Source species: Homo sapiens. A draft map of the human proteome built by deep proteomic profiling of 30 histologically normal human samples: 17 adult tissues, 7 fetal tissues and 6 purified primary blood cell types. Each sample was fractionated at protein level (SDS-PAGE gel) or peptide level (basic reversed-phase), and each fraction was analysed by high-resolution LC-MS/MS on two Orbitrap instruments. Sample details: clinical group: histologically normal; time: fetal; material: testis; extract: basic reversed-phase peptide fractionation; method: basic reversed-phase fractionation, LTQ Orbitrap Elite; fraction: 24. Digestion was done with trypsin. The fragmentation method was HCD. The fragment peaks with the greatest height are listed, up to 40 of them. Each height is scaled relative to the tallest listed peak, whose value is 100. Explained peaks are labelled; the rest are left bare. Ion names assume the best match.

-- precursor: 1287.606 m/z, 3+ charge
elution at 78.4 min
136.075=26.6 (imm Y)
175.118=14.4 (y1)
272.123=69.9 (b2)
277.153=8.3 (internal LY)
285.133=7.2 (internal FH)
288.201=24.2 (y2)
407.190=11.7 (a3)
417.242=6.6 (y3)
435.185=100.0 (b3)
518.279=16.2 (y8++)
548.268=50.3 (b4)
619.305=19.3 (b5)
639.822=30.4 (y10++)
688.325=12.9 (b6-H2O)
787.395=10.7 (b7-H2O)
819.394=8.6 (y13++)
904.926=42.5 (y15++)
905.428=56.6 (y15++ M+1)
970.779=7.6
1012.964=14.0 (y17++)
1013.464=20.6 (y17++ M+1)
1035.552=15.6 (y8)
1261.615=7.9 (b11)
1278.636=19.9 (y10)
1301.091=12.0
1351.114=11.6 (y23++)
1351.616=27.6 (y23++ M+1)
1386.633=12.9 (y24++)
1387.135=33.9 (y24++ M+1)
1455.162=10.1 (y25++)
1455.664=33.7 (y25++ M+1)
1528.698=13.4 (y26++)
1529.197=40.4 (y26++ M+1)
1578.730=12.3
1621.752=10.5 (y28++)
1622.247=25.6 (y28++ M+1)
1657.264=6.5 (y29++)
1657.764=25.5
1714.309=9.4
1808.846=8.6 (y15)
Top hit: (carb)-DLYLASVFHATAFELDTDGNPFDQDIYGREELR
Confidence: 99%
Not ruled out: none found
Elemental formula: C172H250N44O58
Share of listed intensity explained: 93%
Protein's organism: Homo sapiens
Precursor neutral mass: 3859.796 Da
Residues whose order the peaks leave open: D1-L2, S6-V7, A12-D16, T17-D18, G19-N20, P21-D23, Q24-D25, I26-E30